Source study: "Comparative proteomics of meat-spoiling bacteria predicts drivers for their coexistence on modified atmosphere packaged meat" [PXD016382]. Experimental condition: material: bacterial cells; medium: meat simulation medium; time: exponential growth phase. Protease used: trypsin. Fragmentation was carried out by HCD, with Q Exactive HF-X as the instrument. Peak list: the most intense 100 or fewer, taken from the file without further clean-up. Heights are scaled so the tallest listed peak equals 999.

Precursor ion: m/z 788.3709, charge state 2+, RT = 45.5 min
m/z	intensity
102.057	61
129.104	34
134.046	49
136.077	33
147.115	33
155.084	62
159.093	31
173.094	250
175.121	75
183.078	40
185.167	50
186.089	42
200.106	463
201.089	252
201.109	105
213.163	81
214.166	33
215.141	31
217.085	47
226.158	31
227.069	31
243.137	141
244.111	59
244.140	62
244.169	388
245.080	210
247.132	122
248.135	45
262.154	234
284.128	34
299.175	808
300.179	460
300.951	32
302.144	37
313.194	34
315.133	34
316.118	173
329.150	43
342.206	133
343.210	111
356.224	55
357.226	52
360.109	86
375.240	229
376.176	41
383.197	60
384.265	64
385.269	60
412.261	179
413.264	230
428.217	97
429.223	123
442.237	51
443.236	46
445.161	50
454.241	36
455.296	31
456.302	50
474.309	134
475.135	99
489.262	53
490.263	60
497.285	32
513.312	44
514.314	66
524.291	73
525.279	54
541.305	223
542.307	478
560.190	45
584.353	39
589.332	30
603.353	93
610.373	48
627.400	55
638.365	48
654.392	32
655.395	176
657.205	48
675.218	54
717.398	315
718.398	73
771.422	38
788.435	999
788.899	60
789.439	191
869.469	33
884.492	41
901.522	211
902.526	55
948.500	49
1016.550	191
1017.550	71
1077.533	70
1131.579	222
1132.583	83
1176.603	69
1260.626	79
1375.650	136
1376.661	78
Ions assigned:
y(1)+ 175.121
y(2)+ 262.154
y(3)+ 375.240
y(4)+ 474.309
y(5)+ 603.353
y(6)+ 717.398
y(8)+ 901.522
y(9)+ 1016.550
y(10)+ 1131.579
y(11)+ 1260.626
y(12)+ 1375.650
b(2)+ 201.089
b(3)+ 316.118
b(4)+ 445.161
b(5)+ 560.190
b(6)+ 675.218
y(3)-H2O+ 357.226
y(4)-H2O+ 456.302
y(8)-NH3+ 884.492
b(2)-H2O+ 183.078
b(6)-H2O+ 657.205
a(2)+ 173.094
int(LAN) 299.175
int(ANE) 315.133
int(EVI) 342.206
int(DED) 360.109
int(LANE) 428.217
int(DEDD) 475.135
immonium E 102.057
y(6)+ M+1 718.398
y(8)+ M+1 902.526
y(9)+ M+1 1017.550
y(10)+ M+1 1132.583
y(12)+ M+1 1376.661
Sequences that fit:
1. AEDEDDLANEVISR (prob. 0.99)
Mods: none
Chemical formula: C63H102N18O29
Monoisotopic mass: 1574.7060 Da
Mass error: +13.5 ppm
Matched intensity: 40%
From protein: Antirestriction protein ArdA (KIJ12_01815, A0A9Q3XSD2)
Residues: 118-131
Order taken from the database: A1-E2, L7-A8